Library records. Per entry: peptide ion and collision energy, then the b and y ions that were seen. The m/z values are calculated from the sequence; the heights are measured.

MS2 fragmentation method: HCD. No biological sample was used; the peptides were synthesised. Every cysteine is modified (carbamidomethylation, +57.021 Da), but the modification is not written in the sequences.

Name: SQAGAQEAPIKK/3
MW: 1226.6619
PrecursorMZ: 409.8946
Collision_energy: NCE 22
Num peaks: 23
147.113 2 y1
216.098 25 b2
243.176 3 y4²⁺
275.208 2 y2
278.694 4 y5²⁺
287.135 4 b3
343.216 1 y6²⁺
344.156 1 b4
388.292 1 y3
407.245 3 y7²⁺
415.194 2 b5
442.764 4 y8²⁺
471.274 18 y9²⁺
485.345 16 y4
506.793 100 y10²⁺
543.252 2 b6
556.382 5 y5
570.822 2 y11²⁺
672.295 4 b7
685.424 5 y6
743.332 1 b8
813.483 1 y7
953.469 1 b10

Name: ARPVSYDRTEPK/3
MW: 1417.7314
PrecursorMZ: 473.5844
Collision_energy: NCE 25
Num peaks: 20
147.113 2 y1
212.637 1 b4²⁺
228.146 2 b2
244.166 33 y2
256.153 1 b5²⁺
315.682 3 y5²⁺
373.196 1 y6²⁺
424.267 1 b4
454.727 1 y7²⁺
474.256 84 y4
498.243 1 y8²⁺
511.299 1 b5
523.773 2 b9²⁺
547.777 1 y9²⁺
588.294 100 b10²⁺
596.304 6 y10²⁺
636.820 6 b11²⁺
745.384 1 y6
789.389 2 b7
995.479 1 y8

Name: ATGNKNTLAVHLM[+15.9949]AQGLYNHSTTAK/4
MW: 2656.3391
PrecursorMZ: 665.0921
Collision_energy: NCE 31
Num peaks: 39
147.113 59 y1
173.092 36 b2
218.150 14 y2
319.198 12 y3
322.672 24 y6²⁺
344.156 10 b4
379.693 21 y7²⁺
400.717 10 b8²⁺
420.245 14 y4
461.225 29 y8²⁺
507.277 47 y5
541.947 20 b16³⁺
546.278 12 y10²⁺
554.299 41 b11²⁺
563.279 44 y15³⁺
596.302 12 y16³⁺
619.981 16 y17³⁺
644.336 58 y6
645.826 37 y12²⁺
684.359 22 b13²⁺
687.342 33 b7
691.358 22 y19³⁺
717.697 19 b20³⁺
719.343 38 y13²⁺
719.877 30 b14²⁺
729.372 14 y20³⁺
758.379 69 y7
772.071 20 y21³⁺
775.885 24 y14²⁺
780.390 21 b22³⁺
800.426 17 b8
812.417 100 b16²⁺
844.415 59 y15²⁺
868.959 31 b17²⁺
871.463 24 b9
921.442 42 y8
929.467 16 y17²⁺
970.532 49 b10
1091.548 20 y10

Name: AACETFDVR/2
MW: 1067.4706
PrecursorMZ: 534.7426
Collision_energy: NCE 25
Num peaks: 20
143.081 20 b2
175.119 6 y1
268.645 1 y4²⁺
274.187 47 y2
303.112 25 b3
319.169 1 y5²⁺
383.690 1 y6²⁺
389.214 9 y3
432.155 6 b4
463.705 100 y7²⁺
499.224 11 y8²⁺
533.202 4 b5
536.283 20 y4
637.330 45 y5
680.271 1 b6
766.373 42 y6
795.298 2 b7
894.366 1 b8
926.404 28 y7
997.441 1 y8

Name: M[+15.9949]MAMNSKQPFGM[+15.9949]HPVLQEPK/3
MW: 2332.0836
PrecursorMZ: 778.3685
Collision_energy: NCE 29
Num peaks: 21
147.113 33 y1
244.166 100 y2
279.083 38 b2
350.120 50 b3
405.740 11 y7²⁺
474.269 15 y8²⁺
481.161 13 b4
576.298 13 y10²⁺
614.351 14 y5
698.358 29 y12²⁺
810.472 84 y7
826.435 12 y14²⁺
869.951 12 y15²⁺
926.972 18 y16²⁺
938.389 13 b8
947.531 13 y8
992.493 26 y17²⁺
1028.011 39 y18²⁺
1045.470 30 b18²⁺
1094.566 9 y9
1395.709 15 y12

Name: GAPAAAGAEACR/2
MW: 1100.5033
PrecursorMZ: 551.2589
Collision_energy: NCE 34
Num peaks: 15
129.066 8 b2
175.119 23 y1
226.119 23 b3
297.156 20 b4
368.193 24 b5
406.187 12 y3
439.230 10 b6
487.230 92 y10²⁺
535.229 17 y4
606.266 18 y5
663.288 96 y6
734.325 80 y7
805.362 100 y8
876.399 49 y9
973.452 11 y10

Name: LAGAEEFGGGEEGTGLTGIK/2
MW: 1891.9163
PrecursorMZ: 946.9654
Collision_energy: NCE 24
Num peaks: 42
147.113 16 y1
185.128 10 b2
242.150 25 b3
260.197 5 y2
313.187 24 b4
317.218 26 y3
418.266 32 y4
442.230 29 b5
531.350 5 y5
571.272 40 b6
588.372 20 y6
661.833 7 y14²⁺
689.419 8 y7
718.341 31 b7
726.354 3 y15²⁺
746.441 30 y8
775.362 11 b8
790.876 6 y16²⁺
826.394 3 y17²⁺
832.384 7 b9
854.905 16 y18²⁺
875.483 23 y9
889.405 4 b10
890.423 10 y19²⁺
1004.526 11 y10
1018.448 7 b11
1061.547 20 y11
1118.569 33 y12
1147.490 6 b12
1175.590 100 y13
1204.512 2 b13
1305.559 3 b14
1322.659 57 y14
1362.581 2 b15
1451.701 25 y15
1475.665 3 b16
1576.713 2 b17
1580.744 13 y16
1633.734 1 b18
1651.781 1 y17
1708.802 2 y18
1746.818 1 b19

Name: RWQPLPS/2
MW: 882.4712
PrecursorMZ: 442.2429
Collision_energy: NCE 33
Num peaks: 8
203.103 70 y2
284.653 1 b4²⁺
316.187 1 y3
343.188 13 b2
471.246 100 b3
541.298 1 y5
568.299 7 b4
681.383 16 b5

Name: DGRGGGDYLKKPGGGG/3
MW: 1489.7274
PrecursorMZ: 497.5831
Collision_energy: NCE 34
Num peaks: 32
133.061 7 y2
173.056 1 b2
190.082 2 y3
247.104 2 y4
300.677 9 y7²⁺
308.128 7 b7²⁺
329.157 3 b3
344.156 65 y5
357.219 14 y8²⁺
386.178 1 b4
389.659 3 b8²⁺
438.751 33 y9²⁺
443.200 2 b5
446.201 1 b9²⁺
472.251 39 y6
496.264 1 y10²⁺
500.221 16 b6
524.775 1 y11²⁺
553.285 1 y12²⁺
574.296 3 b11²⁺
581.796 7 y13²⁺
600.346 60 y7
615.248 100 b7
622.823 2 b12²⁺
651.333 3 b13²⁺
679.844 3 b14²⁺
708.355 1 b15²⁺
713.430 12 y8
778.311 42 b8
876.494 1 y9
891.396 10 b9
1019.490 2 b10

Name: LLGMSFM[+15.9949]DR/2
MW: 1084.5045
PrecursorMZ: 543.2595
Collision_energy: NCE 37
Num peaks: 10
175.119 57 y1
227.175 49 b2
284.197 43 b3
290.146 10 y2
437.181 9 y3
584.250 15 y4
671.282 49 y5
802.322 14 y6
859.344 100 y7
972.428 14 y8

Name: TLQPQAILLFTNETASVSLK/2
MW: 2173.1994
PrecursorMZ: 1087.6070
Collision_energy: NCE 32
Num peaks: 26
147.113 8 y1
215.139 32 b2
260.197 8 y2
343.198 19 b3
347.229 35 y3
440.250 2 b4
446.297 12 y4
533.329 25 y5
568.309 3 b5
604.366 13 y6
639.346 17 b6
705.414 20 y7
752.430 15 b7
834.457 12 y8
865.514 9 b8
916.512 19 y17²⁺
948.500 29 y9
978.598 5 b9
1049.547 62 y10
1196.616 100 y11
1309.700 79 y12
1422.784 74 y13
1535.868 26 y14
1606.905 23 y15
1734.964 3 y16
1832.016 38 y17

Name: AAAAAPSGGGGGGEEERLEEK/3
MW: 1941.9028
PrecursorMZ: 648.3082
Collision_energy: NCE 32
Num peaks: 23
143.081 12 b2
147.113 3 y1
214.119 28 b3
276.155 5 y2
285.156 31 b4
356.193 9 b5
405.198 1 y3
518.282 1 y4
616.791 2 y11²⁺
673.813 4 y13²⁺
674.383 1 y5
702.323 12 y14²⁺
745.840 17 y15²⁺
794.366 100 y16²⁺
829.884 18 y17²⁺
865.403 5 y18²⁺
900.922 4 y19²⁺
932.468 1 y7
1232.575 2 y11
1289.597 2 y12
1346.618 2 y13
1403.640 2 y14
1490.672 3 y15